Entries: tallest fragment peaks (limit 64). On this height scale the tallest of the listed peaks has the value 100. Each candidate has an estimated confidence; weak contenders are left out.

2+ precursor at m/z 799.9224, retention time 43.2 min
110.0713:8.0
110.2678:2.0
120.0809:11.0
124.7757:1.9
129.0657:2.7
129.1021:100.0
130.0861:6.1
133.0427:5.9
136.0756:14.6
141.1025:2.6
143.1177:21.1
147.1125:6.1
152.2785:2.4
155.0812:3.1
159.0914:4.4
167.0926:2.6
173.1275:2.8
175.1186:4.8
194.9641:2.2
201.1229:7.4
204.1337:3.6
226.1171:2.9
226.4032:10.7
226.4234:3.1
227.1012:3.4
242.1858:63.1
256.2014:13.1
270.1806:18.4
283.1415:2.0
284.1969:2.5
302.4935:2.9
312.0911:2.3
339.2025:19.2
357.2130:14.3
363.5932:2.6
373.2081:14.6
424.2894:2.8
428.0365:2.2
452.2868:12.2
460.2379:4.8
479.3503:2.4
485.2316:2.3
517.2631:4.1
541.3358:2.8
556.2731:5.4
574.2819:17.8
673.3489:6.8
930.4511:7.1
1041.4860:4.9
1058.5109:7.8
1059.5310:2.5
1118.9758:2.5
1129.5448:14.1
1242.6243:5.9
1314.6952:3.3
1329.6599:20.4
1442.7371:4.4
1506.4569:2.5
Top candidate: [Carbamidomethyl]-VLSLAQEQVGGSPEK
Probability: 0.85
Competing matches: -
Modifications: carbamidomethylation on the N-terminus
Molecular formula: C68H115N19O25
Calculated monoisotopic mass: 1597.8312 Da
Precursor error: -0.6 ppm
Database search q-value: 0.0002
Precursor neutral mass: 1597.830 Da
Labelled peaks:
m/z 129.10: a1
m/z 130.09: y1-NH3
m/z 147.11: y1
m/z 173.13: internal LS-CO
m/z 201.12: internal LS
m/z 227.10: internal PE
m/z 242.19: a2
m/z 270.18: b2
m/z 339.20: b3-H2O
m/z 357.21: b3
m/z 373.21: y3
m/z 452.29: b4-H2O
m/z 460.24: y4
m/z 485.23: internal QEQV
m/z 517.26: y5
m/z 541.34: b5
m/z 556.27: y6-H2O
m/z 574.28: y6
m/z 673.35: y7
m/z 930.45: y9
m/z 1041.49: y10-NH3
m/z 1058.51: y10
m/z 1129.54: y11
m/z 1242.62: y12
m/z 1329.66: y13
m/z 1442.74: y14

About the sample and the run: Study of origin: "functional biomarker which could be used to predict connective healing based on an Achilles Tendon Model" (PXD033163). The specimen is from Homo sapiens. Experimental condition: material: Achilles tendon biopsy; clinical group: acute Achilles tendon rupture; method: C18 nanoLC, Q Exactive HF, data-dependent HCD. The digesting enzyme was trypsin. Fragmentation technique: HCD.